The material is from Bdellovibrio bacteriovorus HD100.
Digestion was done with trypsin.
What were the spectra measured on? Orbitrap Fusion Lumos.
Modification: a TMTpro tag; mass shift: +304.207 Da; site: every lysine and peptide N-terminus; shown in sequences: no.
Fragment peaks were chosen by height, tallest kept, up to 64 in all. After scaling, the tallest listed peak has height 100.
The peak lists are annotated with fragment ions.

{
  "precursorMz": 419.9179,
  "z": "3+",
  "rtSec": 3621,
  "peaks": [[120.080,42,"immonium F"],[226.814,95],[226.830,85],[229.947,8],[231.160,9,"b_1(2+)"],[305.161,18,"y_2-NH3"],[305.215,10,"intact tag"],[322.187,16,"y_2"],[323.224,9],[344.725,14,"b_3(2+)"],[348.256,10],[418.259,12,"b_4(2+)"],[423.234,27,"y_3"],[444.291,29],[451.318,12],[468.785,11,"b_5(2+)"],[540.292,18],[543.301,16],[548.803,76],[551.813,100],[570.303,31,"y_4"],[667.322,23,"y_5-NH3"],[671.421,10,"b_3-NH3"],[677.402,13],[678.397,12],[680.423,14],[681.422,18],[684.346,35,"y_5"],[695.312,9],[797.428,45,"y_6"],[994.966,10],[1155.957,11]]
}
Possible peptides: {"RINFTFR": 0.99}
Calculated monoisotopic mass: 1256.7314 Da | Mass error: +0.3 ppm | Backbone bonds with an ion: 5 of 6 | Neutral mass: 1256.732 Da